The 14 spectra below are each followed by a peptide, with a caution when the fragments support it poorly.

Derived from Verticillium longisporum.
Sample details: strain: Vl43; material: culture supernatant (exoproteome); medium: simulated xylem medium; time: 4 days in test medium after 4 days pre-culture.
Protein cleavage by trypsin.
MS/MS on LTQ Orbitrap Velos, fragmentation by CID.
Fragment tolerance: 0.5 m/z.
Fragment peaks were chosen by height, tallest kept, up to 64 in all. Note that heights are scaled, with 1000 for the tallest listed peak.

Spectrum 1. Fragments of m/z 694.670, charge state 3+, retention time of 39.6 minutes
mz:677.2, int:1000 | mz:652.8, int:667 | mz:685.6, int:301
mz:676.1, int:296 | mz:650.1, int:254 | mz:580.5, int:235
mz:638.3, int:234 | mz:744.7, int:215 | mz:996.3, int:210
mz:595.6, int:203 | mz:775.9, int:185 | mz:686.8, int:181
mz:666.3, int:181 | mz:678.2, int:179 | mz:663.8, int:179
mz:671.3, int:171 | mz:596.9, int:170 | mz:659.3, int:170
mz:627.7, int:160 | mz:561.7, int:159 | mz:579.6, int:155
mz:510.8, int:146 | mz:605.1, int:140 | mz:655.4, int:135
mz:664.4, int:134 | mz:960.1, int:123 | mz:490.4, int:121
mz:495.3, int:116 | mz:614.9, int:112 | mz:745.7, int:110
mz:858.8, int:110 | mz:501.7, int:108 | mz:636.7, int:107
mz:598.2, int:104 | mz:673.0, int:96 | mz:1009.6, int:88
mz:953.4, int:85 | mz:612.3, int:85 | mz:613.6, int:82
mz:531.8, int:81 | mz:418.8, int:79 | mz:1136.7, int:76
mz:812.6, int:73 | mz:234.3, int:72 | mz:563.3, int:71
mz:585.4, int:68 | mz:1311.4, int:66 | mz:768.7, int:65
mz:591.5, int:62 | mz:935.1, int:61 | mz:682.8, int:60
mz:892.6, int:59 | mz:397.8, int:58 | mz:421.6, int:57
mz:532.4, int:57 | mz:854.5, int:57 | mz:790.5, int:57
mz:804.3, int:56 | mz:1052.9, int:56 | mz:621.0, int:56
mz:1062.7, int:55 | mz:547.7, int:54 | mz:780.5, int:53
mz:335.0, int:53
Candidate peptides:
#1 AGM(ox)NLGSHDYQILAVEGYK [high]
Mods: oxidation on M3
Annotation: 510.8 y9++ | 531.8 b10++ | 595.6 b11++ or y5+ | 650.1 y11++ | 666.3 y6+ | 671.3 y18+++ | 744.7 b14++ | 790.5 y14++ | 858.8 b16++ | 892.6 y8+ | 1062.7 b10+

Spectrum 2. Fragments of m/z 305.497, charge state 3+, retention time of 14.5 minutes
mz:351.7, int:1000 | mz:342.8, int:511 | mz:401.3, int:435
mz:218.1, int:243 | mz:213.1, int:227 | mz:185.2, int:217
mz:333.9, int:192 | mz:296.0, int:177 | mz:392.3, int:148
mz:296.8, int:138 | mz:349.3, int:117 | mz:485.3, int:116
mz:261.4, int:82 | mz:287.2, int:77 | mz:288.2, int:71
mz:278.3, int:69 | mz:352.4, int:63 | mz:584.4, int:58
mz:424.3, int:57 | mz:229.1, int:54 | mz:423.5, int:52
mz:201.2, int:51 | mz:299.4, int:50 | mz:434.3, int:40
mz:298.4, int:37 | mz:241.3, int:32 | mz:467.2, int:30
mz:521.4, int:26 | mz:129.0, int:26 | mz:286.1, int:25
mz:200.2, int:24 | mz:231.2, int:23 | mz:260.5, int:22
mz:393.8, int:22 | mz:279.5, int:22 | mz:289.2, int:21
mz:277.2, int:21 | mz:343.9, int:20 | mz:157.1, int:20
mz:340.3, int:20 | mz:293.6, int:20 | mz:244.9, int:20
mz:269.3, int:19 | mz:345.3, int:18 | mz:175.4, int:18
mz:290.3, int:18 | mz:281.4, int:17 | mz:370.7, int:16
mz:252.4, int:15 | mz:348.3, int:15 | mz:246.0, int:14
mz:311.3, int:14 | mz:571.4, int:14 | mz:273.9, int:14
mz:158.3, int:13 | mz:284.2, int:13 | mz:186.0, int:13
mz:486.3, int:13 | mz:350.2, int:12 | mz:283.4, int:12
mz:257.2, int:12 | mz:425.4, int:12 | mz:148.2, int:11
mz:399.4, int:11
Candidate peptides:
#1 IVMHTDAK [very high]
Mods: none
Annotation: 185.2 a2+ or y5-H2O+++ | 213.1 b2+ | 218.1 y2+ | 286.1 y5++ | 342.8 y6-H2O++ | 349.3 b6++ | 351.7 y6++ | 392.3 y7-H2O++ | 401.3 y7++ | 434.3 y4+

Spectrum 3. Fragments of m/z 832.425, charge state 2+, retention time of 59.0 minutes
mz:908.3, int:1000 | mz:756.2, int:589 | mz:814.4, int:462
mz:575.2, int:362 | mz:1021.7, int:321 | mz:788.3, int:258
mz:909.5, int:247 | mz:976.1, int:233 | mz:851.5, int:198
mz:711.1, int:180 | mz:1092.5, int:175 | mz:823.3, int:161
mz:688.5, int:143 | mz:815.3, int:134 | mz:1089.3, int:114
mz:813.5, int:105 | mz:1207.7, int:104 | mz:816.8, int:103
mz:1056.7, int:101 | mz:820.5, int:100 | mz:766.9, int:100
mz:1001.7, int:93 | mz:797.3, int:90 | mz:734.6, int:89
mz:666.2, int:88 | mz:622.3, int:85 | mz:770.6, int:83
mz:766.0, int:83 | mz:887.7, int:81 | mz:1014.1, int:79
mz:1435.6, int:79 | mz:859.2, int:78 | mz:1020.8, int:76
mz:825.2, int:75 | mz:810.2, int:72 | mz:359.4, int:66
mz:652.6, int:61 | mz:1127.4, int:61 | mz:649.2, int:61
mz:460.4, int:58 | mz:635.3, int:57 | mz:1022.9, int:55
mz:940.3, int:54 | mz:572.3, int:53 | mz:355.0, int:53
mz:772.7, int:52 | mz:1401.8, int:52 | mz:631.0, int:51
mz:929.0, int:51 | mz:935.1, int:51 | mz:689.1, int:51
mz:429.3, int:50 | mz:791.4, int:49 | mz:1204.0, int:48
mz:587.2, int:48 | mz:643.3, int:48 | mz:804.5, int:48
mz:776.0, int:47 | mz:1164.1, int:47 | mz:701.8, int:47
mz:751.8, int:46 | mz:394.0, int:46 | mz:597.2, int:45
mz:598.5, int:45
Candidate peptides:
#1 LDEVDALGYLDAIEK [very high]
Mods: none
Annotation: 429.3 a4+ | 460.4 y4+ | 572.3 b5+ | 575.2 y5+ | 643.3 b6+ | 688.5 y6+ | 756.2 b7+ | 766.9 y14-H2O++ | 776.0 y14++ | 813.5 b8+ | 823.3 p-H2O++ | 851.5 y7+ | 908.3 y8+ | 909.5 y8+ 13C | 976.1 b9+ | 1021.7 y9+ | 1022.9 y9+ 13C | 1089.3 b10+ | 1092.5 y10+ | 1207.7 y11+ | 1435.6 y13+

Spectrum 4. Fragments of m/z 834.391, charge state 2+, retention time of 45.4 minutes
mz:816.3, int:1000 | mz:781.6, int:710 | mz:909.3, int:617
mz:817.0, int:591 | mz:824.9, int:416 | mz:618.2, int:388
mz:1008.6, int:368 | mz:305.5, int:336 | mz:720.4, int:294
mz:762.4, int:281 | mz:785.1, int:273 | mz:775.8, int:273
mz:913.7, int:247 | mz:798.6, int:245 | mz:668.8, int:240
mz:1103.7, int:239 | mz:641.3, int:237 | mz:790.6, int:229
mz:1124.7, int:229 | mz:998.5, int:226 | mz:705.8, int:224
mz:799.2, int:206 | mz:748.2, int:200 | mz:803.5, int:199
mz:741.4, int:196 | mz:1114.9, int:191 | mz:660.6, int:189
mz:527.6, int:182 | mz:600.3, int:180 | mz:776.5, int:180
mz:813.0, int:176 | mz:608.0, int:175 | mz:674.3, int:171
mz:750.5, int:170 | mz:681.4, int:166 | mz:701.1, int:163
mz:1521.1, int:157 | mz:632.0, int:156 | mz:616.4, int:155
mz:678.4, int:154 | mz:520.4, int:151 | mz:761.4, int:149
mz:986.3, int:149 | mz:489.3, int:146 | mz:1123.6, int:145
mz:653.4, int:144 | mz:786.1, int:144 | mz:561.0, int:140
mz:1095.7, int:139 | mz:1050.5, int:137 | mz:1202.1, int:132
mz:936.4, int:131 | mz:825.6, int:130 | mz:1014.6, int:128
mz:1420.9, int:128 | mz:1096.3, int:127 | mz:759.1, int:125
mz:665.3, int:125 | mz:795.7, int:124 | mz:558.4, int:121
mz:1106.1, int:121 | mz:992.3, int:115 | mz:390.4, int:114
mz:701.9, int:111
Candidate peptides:
#1 SDLNDDVFGSVDVASK [very high]
Mods: none
Annotation: 305.5 y3+ | 600.3 y6-H2O+ | 618.2 y6+ | 741.4 b7-H2O+ | 759.1 b7+ | 762.4 y8+ | 824.9 p-H2O++ | 909.3 y9+ | 1008.6 y10+ | 1050.5 b10+ | 1123.6 y11+

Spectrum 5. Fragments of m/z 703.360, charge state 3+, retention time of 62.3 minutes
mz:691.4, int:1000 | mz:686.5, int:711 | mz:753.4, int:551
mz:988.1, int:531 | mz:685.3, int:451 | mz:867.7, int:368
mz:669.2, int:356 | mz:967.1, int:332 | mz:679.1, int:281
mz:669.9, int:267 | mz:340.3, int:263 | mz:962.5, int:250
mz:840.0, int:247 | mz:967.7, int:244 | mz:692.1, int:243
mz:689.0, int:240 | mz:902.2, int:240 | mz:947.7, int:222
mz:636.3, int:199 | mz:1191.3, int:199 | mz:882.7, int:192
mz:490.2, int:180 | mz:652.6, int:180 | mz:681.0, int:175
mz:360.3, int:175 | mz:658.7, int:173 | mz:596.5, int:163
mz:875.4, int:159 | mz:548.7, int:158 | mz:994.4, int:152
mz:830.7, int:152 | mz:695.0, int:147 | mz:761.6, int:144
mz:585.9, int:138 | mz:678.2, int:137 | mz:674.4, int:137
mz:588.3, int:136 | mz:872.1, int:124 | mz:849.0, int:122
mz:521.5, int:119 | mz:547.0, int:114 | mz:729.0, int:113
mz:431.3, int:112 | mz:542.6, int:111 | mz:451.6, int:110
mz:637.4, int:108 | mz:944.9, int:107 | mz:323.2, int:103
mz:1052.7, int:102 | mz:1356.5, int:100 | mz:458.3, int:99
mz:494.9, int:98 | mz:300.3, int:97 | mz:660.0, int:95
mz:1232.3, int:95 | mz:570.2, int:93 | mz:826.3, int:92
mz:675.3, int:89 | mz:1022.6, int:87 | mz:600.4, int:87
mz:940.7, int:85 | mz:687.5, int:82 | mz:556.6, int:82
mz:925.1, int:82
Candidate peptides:
#1 ALSSAGESEFLVWDQILSR [low]
Annotation: 490.2 b10++ | 547.0 b11++ | 596.5 b12++ | 685.3 b8-H2O+ | 840.0 y14++ | 867.7 b16++ | 875.4 y15++ | 962.5 y17++ | 967.1 b18++

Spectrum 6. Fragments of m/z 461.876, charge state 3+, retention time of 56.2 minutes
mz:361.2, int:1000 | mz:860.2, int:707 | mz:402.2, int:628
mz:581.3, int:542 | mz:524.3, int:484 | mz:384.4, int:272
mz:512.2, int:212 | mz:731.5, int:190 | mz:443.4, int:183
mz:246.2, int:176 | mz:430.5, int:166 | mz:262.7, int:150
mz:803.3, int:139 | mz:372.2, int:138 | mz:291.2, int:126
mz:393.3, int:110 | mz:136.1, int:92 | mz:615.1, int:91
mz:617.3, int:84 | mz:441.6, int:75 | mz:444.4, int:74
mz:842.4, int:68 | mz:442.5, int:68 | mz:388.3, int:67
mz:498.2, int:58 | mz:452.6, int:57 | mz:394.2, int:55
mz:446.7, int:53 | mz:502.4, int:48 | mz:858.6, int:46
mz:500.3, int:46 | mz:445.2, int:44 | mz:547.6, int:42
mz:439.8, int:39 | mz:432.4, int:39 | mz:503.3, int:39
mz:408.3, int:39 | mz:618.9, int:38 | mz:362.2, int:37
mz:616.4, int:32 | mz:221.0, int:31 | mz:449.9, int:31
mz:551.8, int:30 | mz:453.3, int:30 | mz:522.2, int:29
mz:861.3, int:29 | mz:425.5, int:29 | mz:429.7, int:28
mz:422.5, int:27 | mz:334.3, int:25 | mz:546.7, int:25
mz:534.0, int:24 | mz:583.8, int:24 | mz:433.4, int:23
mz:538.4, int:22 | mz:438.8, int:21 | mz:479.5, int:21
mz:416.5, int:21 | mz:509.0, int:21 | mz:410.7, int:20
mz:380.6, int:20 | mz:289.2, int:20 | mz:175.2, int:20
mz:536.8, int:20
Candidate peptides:
#1 APFWDWGYDAR [very high]
Mods: none
Annotation: 136.1 Y immonium | 175.2 y1+ | 246.2 y2+ | 262.7 y4++ | 291.2 y5++ | 361.2 y3+ | 362.2 y3+ 13C | 384.4 y6++ | 393.3 b6-H2O++ | 402.2 b6++ | 430.5 b7++ | 502.4 b4+ | 512.2 b8++ | 524.3 y4+ | 581.3 y5+ | 617.3 b5+ | 803.3 b6+

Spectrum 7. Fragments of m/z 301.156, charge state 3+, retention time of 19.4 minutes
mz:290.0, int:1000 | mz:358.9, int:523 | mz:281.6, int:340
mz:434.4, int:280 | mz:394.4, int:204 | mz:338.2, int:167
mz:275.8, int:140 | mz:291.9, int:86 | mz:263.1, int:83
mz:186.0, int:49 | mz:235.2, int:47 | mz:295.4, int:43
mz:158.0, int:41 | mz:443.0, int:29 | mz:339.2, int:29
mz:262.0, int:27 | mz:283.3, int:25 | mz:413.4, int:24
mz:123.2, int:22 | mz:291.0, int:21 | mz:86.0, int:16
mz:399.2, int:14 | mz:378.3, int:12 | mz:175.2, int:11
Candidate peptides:
#1 NAGHLFDK [high]
Mods: none
Annotation: 158.0 a2+ | 186.0 b2+ | 263.1 y7+++ | 295.4 p-H2O+++ | 358.9 y6++ | 394.4 y7++

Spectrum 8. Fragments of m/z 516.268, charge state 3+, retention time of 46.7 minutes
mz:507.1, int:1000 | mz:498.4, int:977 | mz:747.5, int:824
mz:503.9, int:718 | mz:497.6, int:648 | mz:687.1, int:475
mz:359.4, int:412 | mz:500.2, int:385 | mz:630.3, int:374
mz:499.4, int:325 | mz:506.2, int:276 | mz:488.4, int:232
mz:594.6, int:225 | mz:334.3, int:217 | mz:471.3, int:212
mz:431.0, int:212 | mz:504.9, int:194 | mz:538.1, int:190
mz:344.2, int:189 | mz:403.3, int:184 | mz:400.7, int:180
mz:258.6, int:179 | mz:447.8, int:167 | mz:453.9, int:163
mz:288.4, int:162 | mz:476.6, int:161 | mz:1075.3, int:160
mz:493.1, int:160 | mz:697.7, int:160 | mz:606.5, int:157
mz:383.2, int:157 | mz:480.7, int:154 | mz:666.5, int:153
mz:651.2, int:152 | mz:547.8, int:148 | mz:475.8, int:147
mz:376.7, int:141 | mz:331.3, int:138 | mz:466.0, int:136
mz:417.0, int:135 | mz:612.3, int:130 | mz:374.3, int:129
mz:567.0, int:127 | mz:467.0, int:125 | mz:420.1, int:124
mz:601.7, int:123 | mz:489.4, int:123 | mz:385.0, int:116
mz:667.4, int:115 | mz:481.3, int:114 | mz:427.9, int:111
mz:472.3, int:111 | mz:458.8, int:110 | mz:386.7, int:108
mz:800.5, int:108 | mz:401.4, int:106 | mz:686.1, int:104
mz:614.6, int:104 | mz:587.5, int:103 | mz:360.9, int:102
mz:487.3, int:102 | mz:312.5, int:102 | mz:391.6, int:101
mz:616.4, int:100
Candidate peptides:
#1 VESATQAIC(cam)DLALR [very high]
Mods: carbamidomethylation on C9
Annotation: 288.4 y2+ or a3+ | 344.2 b7++ | 359.4 y3+ | 374.3 y6++ | 400.7 b8++ | 431.0 y7++ | 488.4 b5+ | 587.5 y5+ | 616.4 b6+ | 630.3 b12++ | 687.1 b13++ | 747.5 y6+ | 800.5 b8+

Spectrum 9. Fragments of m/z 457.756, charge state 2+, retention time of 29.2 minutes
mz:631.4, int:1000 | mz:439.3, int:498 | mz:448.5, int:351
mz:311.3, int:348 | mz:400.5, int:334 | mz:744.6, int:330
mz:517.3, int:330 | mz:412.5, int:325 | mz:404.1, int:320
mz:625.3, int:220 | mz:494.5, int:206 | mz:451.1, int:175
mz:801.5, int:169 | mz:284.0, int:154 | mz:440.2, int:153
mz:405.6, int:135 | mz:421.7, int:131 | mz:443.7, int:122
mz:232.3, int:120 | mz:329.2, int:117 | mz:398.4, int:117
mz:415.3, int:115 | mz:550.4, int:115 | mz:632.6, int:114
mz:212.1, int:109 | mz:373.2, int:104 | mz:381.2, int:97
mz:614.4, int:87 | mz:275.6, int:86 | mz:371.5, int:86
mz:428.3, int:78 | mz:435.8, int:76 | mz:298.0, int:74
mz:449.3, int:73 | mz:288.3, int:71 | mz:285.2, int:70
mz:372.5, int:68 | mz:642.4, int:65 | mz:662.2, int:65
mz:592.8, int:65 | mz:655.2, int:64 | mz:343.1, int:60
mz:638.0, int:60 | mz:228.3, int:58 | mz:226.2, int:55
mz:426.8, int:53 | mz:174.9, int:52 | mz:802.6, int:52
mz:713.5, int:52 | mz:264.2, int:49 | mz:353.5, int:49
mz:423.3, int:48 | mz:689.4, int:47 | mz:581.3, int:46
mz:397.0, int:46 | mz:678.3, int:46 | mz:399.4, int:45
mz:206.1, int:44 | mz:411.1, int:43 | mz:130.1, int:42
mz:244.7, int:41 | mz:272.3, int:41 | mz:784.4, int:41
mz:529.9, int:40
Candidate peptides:
#1 LGININDR [very high]
Mods: none
Annotation: 272.3 y2-H2O+ | 284.0 b3+ | 381.2 b4-NH3+ | 398.4 b4+ | 404.1 y3+ | 448.5 p-H2O++ | 494.5 b5-NH3+ | 517.3 y4+ | 614.4 y5-NH3+ | 625.3 b6+ | 631.4 y5+ | 632.6 y5+ 13C | 744.6 y6+ | 784.4 y7-NH3+ | 801.5 y7+ | 802.6 y7+ 13C

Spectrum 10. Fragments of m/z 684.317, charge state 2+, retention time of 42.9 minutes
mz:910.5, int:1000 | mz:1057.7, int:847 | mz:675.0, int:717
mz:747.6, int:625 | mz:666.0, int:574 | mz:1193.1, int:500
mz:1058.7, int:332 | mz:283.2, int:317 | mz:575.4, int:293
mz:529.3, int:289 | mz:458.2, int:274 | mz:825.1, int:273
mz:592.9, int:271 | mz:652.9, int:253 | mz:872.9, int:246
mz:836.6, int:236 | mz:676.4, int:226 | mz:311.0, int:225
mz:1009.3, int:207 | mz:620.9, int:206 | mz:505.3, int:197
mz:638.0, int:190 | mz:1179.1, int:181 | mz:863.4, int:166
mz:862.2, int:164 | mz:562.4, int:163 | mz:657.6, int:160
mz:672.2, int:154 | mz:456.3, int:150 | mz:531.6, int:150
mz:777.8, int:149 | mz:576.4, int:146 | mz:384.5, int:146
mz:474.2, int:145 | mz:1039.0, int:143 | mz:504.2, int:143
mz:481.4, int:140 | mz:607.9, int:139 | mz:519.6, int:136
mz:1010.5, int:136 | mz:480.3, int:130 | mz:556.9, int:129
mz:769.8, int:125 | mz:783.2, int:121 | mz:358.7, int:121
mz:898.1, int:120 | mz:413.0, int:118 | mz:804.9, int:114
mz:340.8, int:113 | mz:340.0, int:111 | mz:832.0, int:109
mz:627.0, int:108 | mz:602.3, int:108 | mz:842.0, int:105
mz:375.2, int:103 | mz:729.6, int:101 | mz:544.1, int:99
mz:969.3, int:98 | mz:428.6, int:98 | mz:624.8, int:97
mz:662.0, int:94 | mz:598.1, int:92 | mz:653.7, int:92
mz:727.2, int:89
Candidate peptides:
#1 FYFYGDSEAIR [very high]
Mods: none
Annotation: 283.2 a2+ | 311.0 b2+ | 458.2 b3+ | 529.3 y9++ | 575.4 y5+ | 576.4 y5+ 13C | 675.0 p-H2O++ | 747.6 y7+ | 910.5 y8+ | 1009.3 b8+ | 1010.5 b8+ 13C | 1057.7 y9+ | 1058.7 y9+ 13C

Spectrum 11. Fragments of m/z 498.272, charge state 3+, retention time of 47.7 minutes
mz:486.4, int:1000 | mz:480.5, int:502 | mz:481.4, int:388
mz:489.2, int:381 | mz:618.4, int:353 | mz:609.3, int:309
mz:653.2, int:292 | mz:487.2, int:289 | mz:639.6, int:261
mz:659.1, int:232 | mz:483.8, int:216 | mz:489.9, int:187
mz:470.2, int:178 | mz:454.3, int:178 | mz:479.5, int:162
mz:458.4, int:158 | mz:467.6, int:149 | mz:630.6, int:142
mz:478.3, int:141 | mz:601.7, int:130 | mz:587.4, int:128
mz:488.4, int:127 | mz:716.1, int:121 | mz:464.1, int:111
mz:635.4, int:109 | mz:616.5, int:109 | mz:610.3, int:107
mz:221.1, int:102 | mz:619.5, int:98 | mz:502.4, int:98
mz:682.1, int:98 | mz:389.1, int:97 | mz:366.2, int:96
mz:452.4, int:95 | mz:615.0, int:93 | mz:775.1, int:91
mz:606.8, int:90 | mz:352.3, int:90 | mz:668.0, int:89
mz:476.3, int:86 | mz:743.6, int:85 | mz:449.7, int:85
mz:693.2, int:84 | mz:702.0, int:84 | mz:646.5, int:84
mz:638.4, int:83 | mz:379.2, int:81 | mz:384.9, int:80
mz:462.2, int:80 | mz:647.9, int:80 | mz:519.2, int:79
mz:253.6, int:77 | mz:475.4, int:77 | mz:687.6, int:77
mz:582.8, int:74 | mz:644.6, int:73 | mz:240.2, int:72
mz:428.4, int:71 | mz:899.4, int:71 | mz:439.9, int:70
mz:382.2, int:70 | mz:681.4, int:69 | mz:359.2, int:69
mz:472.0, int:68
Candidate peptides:
#1 GTVTIDGFTVINAGK [very high]
Mods: none
Annotation: 240.2 b3-H2O+ | 359.2 b4+ | 389.1 y4+ | 502.4 y5+ or y10-H2O++ | 587.4 b6+ | 618.4 y12++ | 644.6 b7+ | 668.0 y13++

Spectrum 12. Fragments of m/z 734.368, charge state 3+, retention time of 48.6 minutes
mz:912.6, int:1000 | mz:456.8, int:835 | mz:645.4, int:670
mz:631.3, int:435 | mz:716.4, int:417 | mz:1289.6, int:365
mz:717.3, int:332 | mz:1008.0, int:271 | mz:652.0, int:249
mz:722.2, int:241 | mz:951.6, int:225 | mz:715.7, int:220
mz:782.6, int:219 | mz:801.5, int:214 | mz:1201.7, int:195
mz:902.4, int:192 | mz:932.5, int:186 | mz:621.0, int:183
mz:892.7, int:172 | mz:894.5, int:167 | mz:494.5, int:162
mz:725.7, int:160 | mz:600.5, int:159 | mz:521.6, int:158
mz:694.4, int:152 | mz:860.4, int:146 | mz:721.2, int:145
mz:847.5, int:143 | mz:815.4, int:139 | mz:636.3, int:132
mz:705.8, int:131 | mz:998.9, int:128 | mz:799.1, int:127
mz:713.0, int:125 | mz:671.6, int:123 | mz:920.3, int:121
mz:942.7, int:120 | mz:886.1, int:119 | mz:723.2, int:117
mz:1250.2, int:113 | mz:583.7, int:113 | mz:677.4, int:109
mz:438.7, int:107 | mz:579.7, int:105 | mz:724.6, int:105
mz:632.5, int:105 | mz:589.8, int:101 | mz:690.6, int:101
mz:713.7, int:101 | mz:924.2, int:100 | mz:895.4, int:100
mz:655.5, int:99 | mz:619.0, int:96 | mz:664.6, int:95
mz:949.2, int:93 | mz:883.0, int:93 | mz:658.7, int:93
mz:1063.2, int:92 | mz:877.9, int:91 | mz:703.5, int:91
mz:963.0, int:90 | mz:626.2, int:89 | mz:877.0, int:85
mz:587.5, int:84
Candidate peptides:
#1 DAILPEHIDDGLPSQYVYR [very high]
Mods: none
Annotation: 456.8 y7++ | 600.5 y4+ | 645.4 b12++ | 713.7 y12++ | 801.5 b15++ | 815.4 y6+ | 883.0 b16++ | 912.6 y7+ | 932.5 b17++ | 951.6 y16++ | 1008.0 y17++ | 1289.6 b12+

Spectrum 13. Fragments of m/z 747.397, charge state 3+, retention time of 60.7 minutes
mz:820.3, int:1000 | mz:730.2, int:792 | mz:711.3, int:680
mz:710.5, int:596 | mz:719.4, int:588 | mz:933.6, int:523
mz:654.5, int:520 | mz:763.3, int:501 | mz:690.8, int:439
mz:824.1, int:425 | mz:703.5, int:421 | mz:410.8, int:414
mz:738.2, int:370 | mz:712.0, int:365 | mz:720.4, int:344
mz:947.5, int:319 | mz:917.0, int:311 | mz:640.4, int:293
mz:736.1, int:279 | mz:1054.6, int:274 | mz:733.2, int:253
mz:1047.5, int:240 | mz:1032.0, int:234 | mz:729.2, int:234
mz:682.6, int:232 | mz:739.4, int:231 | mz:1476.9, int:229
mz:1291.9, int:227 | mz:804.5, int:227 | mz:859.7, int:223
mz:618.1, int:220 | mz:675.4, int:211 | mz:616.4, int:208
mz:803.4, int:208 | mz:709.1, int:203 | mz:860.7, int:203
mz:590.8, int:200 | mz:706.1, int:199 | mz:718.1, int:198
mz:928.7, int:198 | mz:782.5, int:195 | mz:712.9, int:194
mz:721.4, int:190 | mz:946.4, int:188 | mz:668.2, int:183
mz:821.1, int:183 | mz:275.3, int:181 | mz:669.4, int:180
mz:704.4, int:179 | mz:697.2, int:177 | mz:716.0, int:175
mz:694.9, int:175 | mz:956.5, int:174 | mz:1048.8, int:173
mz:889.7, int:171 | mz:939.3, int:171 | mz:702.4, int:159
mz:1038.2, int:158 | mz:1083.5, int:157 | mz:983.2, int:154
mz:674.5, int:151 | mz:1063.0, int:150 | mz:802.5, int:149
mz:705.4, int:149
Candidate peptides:
#1 LANDLLYTGAQFLGPYSLQR [high]
Mods: none
Annotation: 410.8 y7++ | 640.4 b6+ or y11++ | 654.5 b12++ | 711.3 b13++ | 719.4 y13++ | 763.3 y6+ | 803.4 b7+ | 820.3 y7+ | 933.6 y8+

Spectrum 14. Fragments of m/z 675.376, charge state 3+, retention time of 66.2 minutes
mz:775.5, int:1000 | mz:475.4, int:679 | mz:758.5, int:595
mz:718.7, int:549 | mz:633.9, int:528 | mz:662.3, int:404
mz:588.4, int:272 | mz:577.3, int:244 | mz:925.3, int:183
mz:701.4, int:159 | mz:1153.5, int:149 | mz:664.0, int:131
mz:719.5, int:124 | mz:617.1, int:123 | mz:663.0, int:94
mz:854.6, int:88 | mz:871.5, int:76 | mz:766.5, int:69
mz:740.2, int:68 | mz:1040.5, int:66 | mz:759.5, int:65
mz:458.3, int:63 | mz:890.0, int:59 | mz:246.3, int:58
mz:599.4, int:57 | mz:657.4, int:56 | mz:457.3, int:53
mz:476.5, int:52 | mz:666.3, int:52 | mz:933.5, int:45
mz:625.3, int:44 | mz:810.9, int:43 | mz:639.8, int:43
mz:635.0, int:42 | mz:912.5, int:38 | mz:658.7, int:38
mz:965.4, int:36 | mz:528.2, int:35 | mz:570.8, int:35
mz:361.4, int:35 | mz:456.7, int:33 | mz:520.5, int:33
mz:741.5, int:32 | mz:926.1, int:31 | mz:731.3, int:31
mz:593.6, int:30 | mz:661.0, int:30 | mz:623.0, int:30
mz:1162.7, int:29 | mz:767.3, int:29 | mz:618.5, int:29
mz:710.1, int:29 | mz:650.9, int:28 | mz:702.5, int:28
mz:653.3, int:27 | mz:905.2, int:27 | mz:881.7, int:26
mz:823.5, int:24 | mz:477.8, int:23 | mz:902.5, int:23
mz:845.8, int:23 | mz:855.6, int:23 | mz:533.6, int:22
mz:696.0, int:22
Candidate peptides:
#1 TGGTSAAAPVVAGIIGLLNDAR [very high]
Mods: none
Annotation: 246.3 y2+ | 361.4 y3+ | 475.4 y4+ or b6+ | 577.3 b14++ | 588.4 y5+ | 617.1 b8+ | 633.9 b15++ | 662.3 b16++ | 701.4 y6+ | 702.5 y6+ 13C | 718.7 b17++ | 758.5 y7+ | 759.5 y7+ 13C | 775.5 y16++ or b18++ | 854.6 y18++ | 871.5 y8+ | 905.2 y19++ | 912.5 b11+ | 933.5 y20++ | 1040.5 b13+ | 1153.5 b14+